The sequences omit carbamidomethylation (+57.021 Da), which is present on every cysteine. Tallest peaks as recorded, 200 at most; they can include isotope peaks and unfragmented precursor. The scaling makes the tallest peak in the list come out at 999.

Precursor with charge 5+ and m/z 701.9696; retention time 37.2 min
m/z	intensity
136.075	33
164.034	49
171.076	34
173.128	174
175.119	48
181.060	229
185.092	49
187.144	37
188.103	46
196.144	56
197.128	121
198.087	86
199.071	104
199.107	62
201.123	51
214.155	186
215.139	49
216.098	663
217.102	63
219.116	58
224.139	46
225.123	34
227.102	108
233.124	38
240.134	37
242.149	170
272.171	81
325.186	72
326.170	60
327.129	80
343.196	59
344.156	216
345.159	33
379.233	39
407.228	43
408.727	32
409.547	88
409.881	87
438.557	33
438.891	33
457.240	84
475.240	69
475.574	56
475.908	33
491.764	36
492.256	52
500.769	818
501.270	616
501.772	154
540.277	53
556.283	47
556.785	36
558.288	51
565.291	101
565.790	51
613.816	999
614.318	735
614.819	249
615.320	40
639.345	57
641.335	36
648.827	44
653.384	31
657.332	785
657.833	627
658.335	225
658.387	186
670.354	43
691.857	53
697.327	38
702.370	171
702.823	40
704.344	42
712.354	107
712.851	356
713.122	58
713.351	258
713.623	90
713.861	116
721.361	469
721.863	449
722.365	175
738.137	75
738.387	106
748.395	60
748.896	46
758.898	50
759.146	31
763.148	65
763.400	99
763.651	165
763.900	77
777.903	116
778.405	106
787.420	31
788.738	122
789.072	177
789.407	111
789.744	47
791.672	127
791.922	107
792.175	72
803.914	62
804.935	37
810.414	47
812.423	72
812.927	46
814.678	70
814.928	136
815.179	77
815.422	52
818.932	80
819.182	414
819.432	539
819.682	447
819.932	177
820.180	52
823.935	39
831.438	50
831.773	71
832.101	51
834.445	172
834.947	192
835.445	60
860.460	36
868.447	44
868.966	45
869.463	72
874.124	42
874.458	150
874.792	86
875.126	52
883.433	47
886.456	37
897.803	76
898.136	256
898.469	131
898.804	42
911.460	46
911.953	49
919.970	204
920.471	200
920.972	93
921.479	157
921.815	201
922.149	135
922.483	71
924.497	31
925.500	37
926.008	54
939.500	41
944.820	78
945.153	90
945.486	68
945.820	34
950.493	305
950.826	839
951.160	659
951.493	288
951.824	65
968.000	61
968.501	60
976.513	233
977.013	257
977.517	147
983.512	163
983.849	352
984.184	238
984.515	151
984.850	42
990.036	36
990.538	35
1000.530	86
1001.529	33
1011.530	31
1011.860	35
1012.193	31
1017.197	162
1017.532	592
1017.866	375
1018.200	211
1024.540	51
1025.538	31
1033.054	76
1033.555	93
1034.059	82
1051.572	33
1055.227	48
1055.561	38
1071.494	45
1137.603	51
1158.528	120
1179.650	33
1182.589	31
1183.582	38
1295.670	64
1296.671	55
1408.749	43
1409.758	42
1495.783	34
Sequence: SQQLTVSAAQKPRPSSGN[Deamidated]LLQSPEPSYGPARPR (confidence 0.85) or SQQLTVSAAQ[Deamidated]KPRPSSGNLLQSPEPSYGPARPR (confidence 0.05)
Localization is not certain.
Mods: deamidation on N18; Molecular formula: C150H245N47O50; Theoretical neutral mass: 3504.8073 Da; Precursor error: +1.2 ppm; Species: Mus musculus; Neutral mass: 3504.812 Da; Stretches of unproven order: S1-Q2, S7-A8, P12-N18, G28-R31
Interpreted peaks, taking the likeliest candidate:
136.075: immonium Y
173.128: internal TV-CO
175.119: y1
185.092: internal PS
187.144: internal LT-CO
188.103: a2
197.128: internal LT-H2O
198.087: b2-H2O
199.071: b2-NH3
199.107: internal PE-CO
201.123: internal TV
214.155: internal QL-CO
215.139: internal LT
216.098: b2
217.102: b2 iso1
227.102: internal PE
242.149: internal QL
272.171: y2
325.186: internal QLT-H2O
327.129: b3-NH3
343.196: internal QLT
344.156: b3
345.159: b3 iso1
408.727: y7++
409.547: y11+++
409.881: y11+++ iso1
438.557: y12+++
438.891: y12+++ iso1
457.240: b4
491.764: y9-H2O++
492.256: y9-NH3++
500.769: y9++
501.270: y9++ iso1
501.772: y9++ iso2
540.277: b5-H2O
556.283: y10-H2O++
556.785: y10-H2O++ iso1
558.288: b5
565.291: y10++
565.790: y10++ iso1
613.816: y11++
614.318: y11++ iso1
614.819: y11++ iso2
615.320: y11++ iso3
639.345: b6-H2O
653.384: y6
657.332: y12++
657.833: y12++ iso1
658.335: y12++ iso2
712.354: y13-H2O++
712.851: y13-NH3++
713.351: y13-NH3++ iso1
721.361: y13++
721.863: y13++ iso1
722.365: y13++ iso2
777.903: y14++
778.405: y14++ iso1
788.738: y22+++
789.072: y22+++ iso1
789.407: y22+++ iso2
789.744: y22+++ iso3
831.438: y23+++
831.773: y23+++ iso1
832.101: y23+++ iso2
834.445: y15++
834.947: y15++ iso1
835.445: y15++ iso2
868.447: b25+++
874.124: y24+++
886.456: b9
897.803: y25+++
911.460: b18-NH3++
911.953: b18-NH3++ iso1
919.970: b18++
920.471: b18++ iso1
920.972: b18++ iso2
921.479: b18++ iso3
950.493: y27+++
950.826: y27+++ iso1
951.160: y27+++ iso2
951.493: y27+++ iso3
968.000: b19-NH3++
968.501: b19-NH3++ iso1
976.513: b19++
977.013: b19++ iso1
977.517: b19++ iso2
983.512: y28+++
983.849: y28+++ iso1
984.184: y28+++ iso2
984.515: y28+++ iso3
1000.530: y9
1001.529: y9 iso1
1017.197: y29+++
1024.540: b20-NH3++
1033.054: b20++
1033.555: b20++ iso1
1034.059: b20++ iso2

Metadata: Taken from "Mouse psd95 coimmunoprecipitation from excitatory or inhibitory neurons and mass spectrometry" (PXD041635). Sample origin: Mus musculus. The sample: genotype: PSD95-GFP knock-in, Cre in vGAT inhibitory neurons; neuron type: inhibitory; extract: GFP nanobody pull-down of PSD95 complexes. The enzyme used for digestion was trypsin. Run on LTQ, fragmented with HCD.